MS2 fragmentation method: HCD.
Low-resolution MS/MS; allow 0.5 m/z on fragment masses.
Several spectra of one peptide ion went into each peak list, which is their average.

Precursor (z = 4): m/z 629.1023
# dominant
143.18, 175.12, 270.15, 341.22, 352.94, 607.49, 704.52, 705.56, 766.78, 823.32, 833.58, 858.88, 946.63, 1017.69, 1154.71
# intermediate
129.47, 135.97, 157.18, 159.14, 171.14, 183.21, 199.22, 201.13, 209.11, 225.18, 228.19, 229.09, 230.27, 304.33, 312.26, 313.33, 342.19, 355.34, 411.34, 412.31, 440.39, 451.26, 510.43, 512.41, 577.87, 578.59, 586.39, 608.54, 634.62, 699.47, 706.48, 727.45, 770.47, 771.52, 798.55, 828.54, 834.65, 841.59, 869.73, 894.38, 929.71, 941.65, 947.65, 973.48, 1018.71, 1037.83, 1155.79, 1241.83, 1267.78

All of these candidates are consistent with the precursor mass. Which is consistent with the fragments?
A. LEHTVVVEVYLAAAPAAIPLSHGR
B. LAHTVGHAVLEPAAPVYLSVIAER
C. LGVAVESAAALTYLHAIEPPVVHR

C = LGVAVESAAALTYLHAIEPPVVHR. How many b and y ions does each candidate match? 5 for A, 2 for B and 29 for C.

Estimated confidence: near certain, 99%
Matched peaks: 143.18 a2 | 171.14 b2 | 175.12 y1 | 270.15 b3 | 304.33 y5++ | 312.26 y2 | 313.33 a4 | 341.22 b4 | 352.94 y6++ | 411.34 y3 | 440.39 b5 | 510.43 y4 | 577.87 y10++ | 607.49 y5 | 608.54 y5 iso1 | 634.62 y11++ | 699.47 a8 | 704.52 y6 | 705.56 y6 iso1 | 727.45 b8 | 766.78 y13++ | 770.47 a9 | 798.55 b9 | 823.32 y14++ | 833.58 y7 | 834.65 y7 iso1 | 858.88 y15++ | 894.38 y16++ | 929.71 y17++ | 946.63 y8 | 947.65 y8 iso1 | 1017.69 y9 | 1018.71 y9 iso1 | 1037.83 y19++ | 1154.71 y10 | 1155.79 y10 iso1 | 1267.78 y11